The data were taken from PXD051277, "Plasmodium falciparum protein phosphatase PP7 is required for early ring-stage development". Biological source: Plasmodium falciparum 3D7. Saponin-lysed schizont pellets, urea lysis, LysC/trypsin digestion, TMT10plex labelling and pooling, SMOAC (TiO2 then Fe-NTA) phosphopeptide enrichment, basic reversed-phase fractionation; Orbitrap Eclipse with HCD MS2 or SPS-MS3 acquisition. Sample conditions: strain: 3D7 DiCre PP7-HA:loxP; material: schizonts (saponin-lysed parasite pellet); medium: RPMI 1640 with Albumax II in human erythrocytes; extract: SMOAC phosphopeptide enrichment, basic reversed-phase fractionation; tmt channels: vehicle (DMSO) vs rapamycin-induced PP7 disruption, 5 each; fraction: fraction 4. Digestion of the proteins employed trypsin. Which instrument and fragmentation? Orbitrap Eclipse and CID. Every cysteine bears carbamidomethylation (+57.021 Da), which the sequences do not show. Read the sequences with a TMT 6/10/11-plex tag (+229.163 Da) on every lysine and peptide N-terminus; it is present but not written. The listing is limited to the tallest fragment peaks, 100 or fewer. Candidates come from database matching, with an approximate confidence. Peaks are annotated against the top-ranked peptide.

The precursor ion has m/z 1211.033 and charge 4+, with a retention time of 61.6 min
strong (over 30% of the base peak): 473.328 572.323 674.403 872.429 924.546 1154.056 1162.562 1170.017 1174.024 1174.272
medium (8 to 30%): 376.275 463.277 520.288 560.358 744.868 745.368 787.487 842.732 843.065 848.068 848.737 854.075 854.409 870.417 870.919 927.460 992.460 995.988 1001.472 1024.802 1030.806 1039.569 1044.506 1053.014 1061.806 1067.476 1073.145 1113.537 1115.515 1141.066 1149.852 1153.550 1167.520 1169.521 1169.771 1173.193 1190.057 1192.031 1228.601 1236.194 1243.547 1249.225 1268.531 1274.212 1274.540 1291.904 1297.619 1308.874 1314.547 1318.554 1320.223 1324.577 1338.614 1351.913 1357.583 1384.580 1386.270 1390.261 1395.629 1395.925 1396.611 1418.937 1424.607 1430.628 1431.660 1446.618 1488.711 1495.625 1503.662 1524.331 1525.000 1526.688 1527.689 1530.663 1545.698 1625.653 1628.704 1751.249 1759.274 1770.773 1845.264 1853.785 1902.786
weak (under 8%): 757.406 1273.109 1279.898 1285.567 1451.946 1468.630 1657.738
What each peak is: y1 +K = 376.275 | y2 +P = 473.328 | y3 +S = 560.358 | y4 +N = 674.403 | y5 +L = 787.487 | y6 +H = 924.546 | y7 +D = 1039.569 | y7++ = 520.288 | y11++ = 744.868 | y13++ +NH = 870.417 | y20+++ = 854.075 | y26+++ = 1073.145 | b3 +LND = 572.323 | b5 +AN = 757.406 | b6 +D = 872.429 | b7 +E = 1001.472 | b8 +N = 1115.515 | b9 +I = 1228.601 | y27-H2O++ = 1657.738 | b10-H3PO4 = 1297.619 | b12-H3PO4 = 1526.688 | y11++ M+1 = 745.368 | y20+++ M+1 = 854.409 | y13++ M+1 = 870.919 | b12-H3PO4 M+1 = 1527.689
What it could be:
1) LNDANDENIS[+79.9663]NDENNANDENNVNHINHGYNDDHLNSPK: strong
Modifications: phosphorylation on S10
Elemental formula: C188[13C]8H297N60[15N]2O80P
Cleavages seen: 17 of 37
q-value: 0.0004
Order taken from the database: L1-D3, A4-N5, S10-D12, E13-D18, E19-I25, N26-H27, G28-D31